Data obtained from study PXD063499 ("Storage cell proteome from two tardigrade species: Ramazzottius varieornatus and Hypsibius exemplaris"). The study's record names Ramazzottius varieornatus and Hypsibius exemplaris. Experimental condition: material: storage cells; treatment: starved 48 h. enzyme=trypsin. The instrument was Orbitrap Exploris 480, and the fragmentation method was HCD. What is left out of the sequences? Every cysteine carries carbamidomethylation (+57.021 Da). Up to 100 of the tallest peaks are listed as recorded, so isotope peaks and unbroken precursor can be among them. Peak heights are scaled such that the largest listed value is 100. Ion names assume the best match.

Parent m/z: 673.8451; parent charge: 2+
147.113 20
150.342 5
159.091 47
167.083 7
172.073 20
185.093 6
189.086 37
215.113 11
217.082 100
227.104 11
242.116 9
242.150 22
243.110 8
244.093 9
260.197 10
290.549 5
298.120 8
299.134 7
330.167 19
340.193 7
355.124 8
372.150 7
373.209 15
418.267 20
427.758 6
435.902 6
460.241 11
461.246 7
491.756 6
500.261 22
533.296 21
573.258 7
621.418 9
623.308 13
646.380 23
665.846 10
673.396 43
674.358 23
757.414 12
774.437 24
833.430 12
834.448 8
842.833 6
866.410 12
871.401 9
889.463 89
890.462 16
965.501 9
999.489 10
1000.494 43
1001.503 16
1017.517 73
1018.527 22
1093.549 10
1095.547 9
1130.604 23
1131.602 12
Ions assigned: 147.113 y1+, 189.086 a2+, 217.082 b2+, 242.150 int IQ, 244.093 int QD, 260.197 y2+, 330.167 b3+, 372.150 int QDQ, 418.267 y4+, 500.261 y9-H2O++, 533.296 y5+, 573.258 b5+, 646.380 y6+, 757.414 y7-NH3+, 774.437 y7+, 889.463 y8+, 890.462 y8+ 13C, 1000.494 y9-NH3+, 1001.503 y9-NH3+ 13C, 1017.517 y9+, 1018.527 y9+ 13C, 1130.604 y10+, 1131.602 y10+ 13C
Suggested sequence: SEIQDQLDSALK [99%]
Chemical formula: C56H95N15O23 | Precursor error: +2.3 ppm | Matched intensity: 62% | Backbone bonds with an ion: 9 of 11 | From protein: Eukaryotic translation initiation factor 5B (RvY_08352-1, A0A1D1V5I5) | Protein positions: 929-940 | Taxon: Ramazzottius varieornatus | Residues whose order the peaks leave open: S1-E2, S9-A10